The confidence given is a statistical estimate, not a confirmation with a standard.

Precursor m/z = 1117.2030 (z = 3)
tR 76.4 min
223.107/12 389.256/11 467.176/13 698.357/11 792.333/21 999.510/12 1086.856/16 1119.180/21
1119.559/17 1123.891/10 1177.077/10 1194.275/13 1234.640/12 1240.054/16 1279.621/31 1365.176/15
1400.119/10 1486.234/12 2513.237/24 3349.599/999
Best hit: SYESDPLPISFTHSQYVGDNLDYVAYIQK
Match probability: 0.60
Annotation:
mz,ion
223.11,a2
467.18,b4
792.33,b7
999.51,y8
1279.62,y22²⁺
1400.12,b25²⁺

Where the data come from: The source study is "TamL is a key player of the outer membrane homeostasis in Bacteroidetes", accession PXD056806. organism=Flavobacterium johnsoniae. Recorded for this sample: medium: CYE medium. Proteolysis: trypsin. The instrument used was timsTOF Pro.